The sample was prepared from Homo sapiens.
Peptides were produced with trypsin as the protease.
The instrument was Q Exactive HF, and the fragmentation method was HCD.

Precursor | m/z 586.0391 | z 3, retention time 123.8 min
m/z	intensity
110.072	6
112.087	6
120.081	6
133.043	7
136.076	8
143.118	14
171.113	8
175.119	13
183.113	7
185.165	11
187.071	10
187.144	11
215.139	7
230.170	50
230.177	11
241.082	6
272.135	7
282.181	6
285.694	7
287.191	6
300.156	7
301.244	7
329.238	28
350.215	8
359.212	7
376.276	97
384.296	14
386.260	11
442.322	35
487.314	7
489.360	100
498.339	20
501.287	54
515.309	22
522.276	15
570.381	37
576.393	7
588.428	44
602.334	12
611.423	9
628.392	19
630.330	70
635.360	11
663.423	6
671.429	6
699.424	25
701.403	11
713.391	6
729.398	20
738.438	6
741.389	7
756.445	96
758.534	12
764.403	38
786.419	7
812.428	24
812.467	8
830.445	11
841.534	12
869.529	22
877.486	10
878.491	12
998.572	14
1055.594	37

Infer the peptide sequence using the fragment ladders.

Precursor record: m/z 586.0391 | charge 3+ | neutral mass 1755.095 Da.

y fragments, read from the C-terminus, starting with one water and one proton (19.018):
y1 376.276: +357.258 = K(+229.16)
y2 489.360: +113.084 = L/I
y3 588.428: +99.068 = V
y5 758.534: +170.106 = maybe A + V, or G + L/I; order not shown
From: last y ion; to: whole peptide (MH+); difference: 997.57 = an unassigned stretch

b ions: N-terminus first, starting mass one proton (1.007):
b1 329.238: +328.231 = V with the terminal +229.16
b2 442.322: +113.084 = L/I
b3 570.381: +128.059 = Q
b4 699.424: +129.043 = E
b5 756.445: +57.021 = G
b6 869.529: +113.084 = L/I
b7 998.572: +129.043 = E
b8 1055.594: +57.022 = G

Across the two ladders, b 1055.594 to the complement of y 588.428: 113.09 = L/I

Assigned peptide [+229.1629]-VIQEGLEGLVLK[+229.1629], theoretical mass 1755.091 Da. Telling L from I takes more than these masses.

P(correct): 0.99
Fragment ions: 489.360 y2, 376.276 y1, 756.445 b5, 230.170 whole tag, 588.428 y3, 570.381 b3, 1055.594 b8, 442.322 b2, 329.238 b1, 699.424 b4, 869.529 b6, 998.572 b7, 143.118 int. GL-CO, 758.534 y5, 841.534 a6, 187.071 int. EG, 171.113 int. GL, 300.156 int. EGL, 301.244 a1, 738.438 b5-H2O, 671.429 a4